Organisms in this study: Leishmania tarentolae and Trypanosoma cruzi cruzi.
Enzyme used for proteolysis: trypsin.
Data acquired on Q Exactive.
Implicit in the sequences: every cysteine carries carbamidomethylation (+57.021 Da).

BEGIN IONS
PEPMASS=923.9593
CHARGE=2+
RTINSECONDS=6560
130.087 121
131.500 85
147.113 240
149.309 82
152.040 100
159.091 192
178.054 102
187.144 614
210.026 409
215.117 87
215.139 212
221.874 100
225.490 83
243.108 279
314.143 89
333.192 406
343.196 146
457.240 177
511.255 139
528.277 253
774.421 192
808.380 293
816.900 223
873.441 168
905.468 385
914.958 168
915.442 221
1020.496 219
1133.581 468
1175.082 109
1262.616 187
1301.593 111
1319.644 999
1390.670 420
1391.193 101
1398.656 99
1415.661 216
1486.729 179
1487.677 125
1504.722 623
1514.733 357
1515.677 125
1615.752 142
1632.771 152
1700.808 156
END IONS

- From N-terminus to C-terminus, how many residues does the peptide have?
  A total of 16 residues.

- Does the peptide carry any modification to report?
  No, none.

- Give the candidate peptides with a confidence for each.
  * TLQNAGELDMARDVWK - near certain

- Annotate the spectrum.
  130.087 [y1-NH3] | 147.113 [y1] | 159.091 [W immonium] | 187.144 [a2] | 215.139 [b2] | 243.108 [internal-QN] | 333.192 [y2] | 343.196 [b3] | 457.240 [b4] | 511.255 [b5-NH3] | 528.277 [b5] | 774.421 [y6] | 808.380 [y14-NH3++] | 816.900 [y14++] | 873.441 [y15++] | 905.468 [y7] | 914.958 [prec-H2O++] | 915.442 [prec-NH3++] | 1020.496 [y8] | 1133.581 [y9] | 1262.616 [y10] | 1319.644 [y11] | 1390.670 [y12] | 1415.661 [b13] | 1486.729 [y13-H2O] | 1487.677 [y13-NH3] | 1504.722 [y13] | 1514.733 [b14] | 1615.752 [y14-NH3] | 1632.771 [y14] | 1700.808 [b15]

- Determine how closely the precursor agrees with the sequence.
  Since the calculated m/z is 923.9594, the error works out to -0.2 ppm.

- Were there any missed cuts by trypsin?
  Cleavage was missed after R12, for a total of 1.

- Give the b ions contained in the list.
  b2, b3, b4, b5, b13, b14 and b15.

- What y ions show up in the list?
  y1, y2, y6, y7, y8, y9, y10, y11, y12, y13, y14 and y15.